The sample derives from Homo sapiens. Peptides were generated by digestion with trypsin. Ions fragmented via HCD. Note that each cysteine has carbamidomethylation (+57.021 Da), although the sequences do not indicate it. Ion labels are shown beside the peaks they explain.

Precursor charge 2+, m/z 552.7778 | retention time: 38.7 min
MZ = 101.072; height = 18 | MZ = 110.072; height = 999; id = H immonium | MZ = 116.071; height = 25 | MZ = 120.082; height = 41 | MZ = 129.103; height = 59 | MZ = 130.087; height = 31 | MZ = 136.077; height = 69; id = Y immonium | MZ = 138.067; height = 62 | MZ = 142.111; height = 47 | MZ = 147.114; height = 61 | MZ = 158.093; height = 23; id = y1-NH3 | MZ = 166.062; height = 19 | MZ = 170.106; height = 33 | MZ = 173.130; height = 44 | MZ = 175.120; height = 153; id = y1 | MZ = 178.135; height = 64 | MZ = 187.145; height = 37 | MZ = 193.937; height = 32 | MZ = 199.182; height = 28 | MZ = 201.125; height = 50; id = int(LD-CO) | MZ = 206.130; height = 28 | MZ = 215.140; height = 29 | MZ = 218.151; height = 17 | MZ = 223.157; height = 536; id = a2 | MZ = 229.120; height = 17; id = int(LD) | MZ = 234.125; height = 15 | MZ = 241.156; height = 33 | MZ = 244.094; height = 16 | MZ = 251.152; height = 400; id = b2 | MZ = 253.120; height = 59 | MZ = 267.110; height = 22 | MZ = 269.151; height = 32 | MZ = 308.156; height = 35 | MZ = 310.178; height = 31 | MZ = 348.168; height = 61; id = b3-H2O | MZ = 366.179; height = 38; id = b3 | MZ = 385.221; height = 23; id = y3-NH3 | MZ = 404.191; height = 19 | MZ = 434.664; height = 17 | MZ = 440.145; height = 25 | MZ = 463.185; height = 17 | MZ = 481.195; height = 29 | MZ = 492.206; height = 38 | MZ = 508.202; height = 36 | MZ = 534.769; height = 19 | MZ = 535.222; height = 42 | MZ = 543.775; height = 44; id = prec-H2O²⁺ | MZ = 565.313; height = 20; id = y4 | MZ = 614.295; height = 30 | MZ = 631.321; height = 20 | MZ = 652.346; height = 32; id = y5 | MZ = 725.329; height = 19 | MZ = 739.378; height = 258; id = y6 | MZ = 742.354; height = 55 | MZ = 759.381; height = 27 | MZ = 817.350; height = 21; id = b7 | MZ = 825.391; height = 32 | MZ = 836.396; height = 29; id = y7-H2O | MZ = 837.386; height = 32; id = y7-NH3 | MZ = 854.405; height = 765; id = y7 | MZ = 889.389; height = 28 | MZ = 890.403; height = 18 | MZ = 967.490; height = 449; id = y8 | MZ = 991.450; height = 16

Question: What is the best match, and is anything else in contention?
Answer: HLDSSYNLR [confident, 99%]